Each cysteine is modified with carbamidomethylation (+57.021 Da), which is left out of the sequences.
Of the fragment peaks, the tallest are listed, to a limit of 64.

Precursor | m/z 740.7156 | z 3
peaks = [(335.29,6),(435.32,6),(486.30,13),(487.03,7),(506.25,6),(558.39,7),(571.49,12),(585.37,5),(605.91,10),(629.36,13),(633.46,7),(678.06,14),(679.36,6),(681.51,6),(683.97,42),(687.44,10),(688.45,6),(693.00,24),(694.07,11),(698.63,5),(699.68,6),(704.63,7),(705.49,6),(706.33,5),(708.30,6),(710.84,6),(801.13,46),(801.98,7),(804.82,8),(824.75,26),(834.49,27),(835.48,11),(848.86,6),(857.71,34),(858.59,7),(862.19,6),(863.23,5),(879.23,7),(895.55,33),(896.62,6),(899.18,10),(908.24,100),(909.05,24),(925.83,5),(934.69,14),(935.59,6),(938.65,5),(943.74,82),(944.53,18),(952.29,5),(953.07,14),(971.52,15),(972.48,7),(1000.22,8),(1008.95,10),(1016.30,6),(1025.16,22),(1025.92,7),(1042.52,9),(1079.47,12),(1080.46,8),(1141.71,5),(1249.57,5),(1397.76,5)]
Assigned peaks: 558.39 is y5, 687.44 is y6 +E, 834.49 is y7 +F, 971.52 is y8 +H, 486.30 is y8++, 1042.52 is y9 +A, 1141.71 is y10 +V, 571.49 is y10++, 693.00 is y12++ +KD, 801.13 is y14++ +TD, 857.71 is y15++ +L, 908.24 is y16++ +T, 605.91 is y16+++, 943.74 is y17++ +A, 1025.16 is y18++ +Y, 683.97 is y18+++, 1079.47 is b10, 1249.57 is b12 +VA, 895.55 is b16++, 1008.95 is b18++ +LL, 899.18 is y16-H2O++, 934.69 is y17-H2O++, 1000.22 is b18-H2O++, 688.45 is y6 iso1, 835.48 is y7 iso1, 972.48 is y8 iso1, 1080.46 is b10 iso1
Possible sequences:
- GNYATLTDKDVAHFEQLLGK - 0.99
Formula: C99H154N26O32; Share of listed intensity explained: 66%; Bonds covered: 14 of 19; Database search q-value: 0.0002; Neutral mass: 2219.125 Da

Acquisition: Species: Drosophila melanogaster. Larvae expressing UAS-Ihog-RFP or UAS-RFP (act-Gal4, Gal80ts, 18 h); RFP-Trap agarose immunoprecipitation; single SDS-PAGE gel slice, in-gel trypsin digestion; nanoLC C18 150 min gradient; LTQ-Orbitrap Velos DDA top20 CID. Conditions of this sample: material: whole larvae; genotype: act-Gal4, Gal80ts > UAS-Ihog-RFP; treatment: RFP-Trap pull-down of Ihog-RFP; time: 18 h transgene expression; extract: RFP-Trap immunoprecipitate. Digestion enzyme: trypsin. Which instrument and fragmentation? LTQ Orbitrap Velos and CID. Low-resolution MS/MS; allow 0.5 m/z on fragment masses.